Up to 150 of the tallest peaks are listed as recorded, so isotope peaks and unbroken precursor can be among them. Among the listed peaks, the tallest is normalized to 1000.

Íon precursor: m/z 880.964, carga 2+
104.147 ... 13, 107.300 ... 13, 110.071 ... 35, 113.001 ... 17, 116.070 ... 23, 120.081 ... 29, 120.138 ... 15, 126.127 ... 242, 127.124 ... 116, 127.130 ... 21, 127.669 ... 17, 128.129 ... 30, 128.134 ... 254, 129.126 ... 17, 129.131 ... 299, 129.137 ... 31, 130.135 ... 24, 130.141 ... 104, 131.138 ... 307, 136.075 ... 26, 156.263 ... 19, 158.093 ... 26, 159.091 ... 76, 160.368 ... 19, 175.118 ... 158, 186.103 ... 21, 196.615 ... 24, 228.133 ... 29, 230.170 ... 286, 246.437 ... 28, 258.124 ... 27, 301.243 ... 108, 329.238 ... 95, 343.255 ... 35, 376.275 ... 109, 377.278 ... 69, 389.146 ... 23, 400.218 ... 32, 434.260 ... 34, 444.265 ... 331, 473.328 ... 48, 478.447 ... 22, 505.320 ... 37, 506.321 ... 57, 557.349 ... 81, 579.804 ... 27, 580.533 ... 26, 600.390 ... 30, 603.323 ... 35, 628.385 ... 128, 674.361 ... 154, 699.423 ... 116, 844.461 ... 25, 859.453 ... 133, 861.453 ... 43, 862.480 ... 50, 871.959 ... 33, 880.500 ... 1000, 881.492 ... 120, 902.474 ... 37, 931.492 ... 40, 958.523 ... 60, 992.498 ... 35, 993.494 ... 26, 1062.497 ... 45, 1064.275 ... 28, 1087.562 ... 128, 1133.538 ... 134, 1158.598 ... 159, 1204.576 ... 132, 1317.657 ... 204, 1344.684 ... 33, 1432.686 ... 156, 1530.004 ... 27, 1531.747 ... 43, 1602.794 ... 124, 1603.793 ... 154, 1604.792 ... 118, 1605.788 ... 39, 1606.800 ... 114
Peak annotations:
- reporter, 126.127
- reporter, 127.124
- reporter, 127.130
- reporter, 128.129
- reporter, 128.134
- reporter, 129.126
- reporter, 129.131
- reporter, 129.137
- reporter, 130.135
- reporter, 130.141
- reporter, 131.138
- y1-NH3, 158.093
- imm W, 159.091
- y1, 175.118
- whole tag, 230.170
- int. AW, 258.124
- a1, 301.243
- b1, 329.238
- int. C(+57.02)VE, 389.146
- y3-NH3, 400.218
- b2, 444.265
- b3, 557.349
- a4, 600.390
- y4, 603.323
- b4, 628.385
- y5, 674.361
- b5, 699.423
- b6, 859.453
- precursor-H2O++, 871.959
- y7, 902.474
- b7, 958.523
- y8, 1062.497
- b8, 1087.562
- y9, 1133.538
- b9, 1158.598
- y10, 1204.576
- y11, 1317.657
- b10, 1344.684
- y12, 1432.686
Possible identities:
1) (+229.16)-VDLAAC(+57.02)VEAWLER (very high, 99%)
Modifications: a TMT 6/10/11-plex tag on the N-terminus and carbamidomethylation on C6 | Bond coverage: 11 of 12 | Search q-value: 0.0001 | Protein's organism: Felis catus

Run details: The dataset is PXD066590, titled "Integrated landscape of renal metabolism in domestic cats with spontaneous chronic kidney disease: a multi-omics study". Biological source: Felis catus. Sample details: material: kidney medulla. Digestion of the proteins employed trypsin. The data come from Orbitrap Fusion Lumos.